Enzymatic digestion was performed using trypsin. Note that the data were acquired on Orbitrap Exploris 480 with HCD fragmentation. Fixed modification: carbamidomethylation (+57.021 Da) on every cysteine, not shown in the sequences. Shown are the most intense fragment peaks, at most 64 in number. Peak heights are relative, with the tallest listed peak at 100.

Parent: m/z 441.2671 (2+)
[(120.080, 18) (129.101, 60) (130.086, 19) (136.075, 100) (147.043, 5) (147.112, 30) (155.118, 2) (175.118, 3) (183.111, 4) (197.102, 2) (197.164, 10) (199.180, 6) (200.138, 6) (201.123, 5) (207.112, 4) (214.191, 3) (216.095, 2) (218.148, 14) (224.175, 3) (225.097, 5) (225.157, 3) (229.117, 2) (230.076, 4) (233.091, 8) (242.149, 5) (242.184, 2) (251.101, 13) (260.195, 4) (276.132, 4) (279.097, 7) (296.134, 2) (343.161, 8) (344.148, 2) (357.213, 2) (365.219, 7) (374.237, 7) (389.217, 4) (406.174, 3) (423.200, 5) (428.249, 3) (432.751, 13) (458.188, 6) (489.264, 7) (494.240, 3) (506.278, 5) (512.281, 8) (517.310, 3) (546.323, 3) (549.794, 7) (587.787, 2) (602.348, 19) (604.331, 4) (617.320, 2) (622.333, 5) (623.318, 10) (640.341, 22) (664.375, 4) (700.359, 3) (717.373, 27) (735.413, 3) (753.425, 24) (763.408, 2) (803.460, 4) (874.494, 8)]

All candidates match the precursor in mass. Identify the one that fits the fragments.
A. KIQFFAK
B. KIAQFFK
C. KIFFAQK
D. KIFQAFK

Final answer: A, KIQFFAK.

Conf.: very high, 99%
Peak labels: 120.080 immonium F, 129.101 y1-18, 130.086 y1-17, 147.112 y1, 200.138 y2-18, 201.123 y2-17, 214.191 a2, 218.148 y2, 224.175 b2-18, 225.157 b2-17, 242.184 b2, 365.219 y3, 389.217 internal-IQF, 423.200 internal-QFF, 432.751 precursor-17^2, 494.240 internal-QFFA, 512.281 y4, 517.310 b4, 623.318 y5-17, 640.341 y5, 664.375 b5, 735.413 b6, 753.425 y6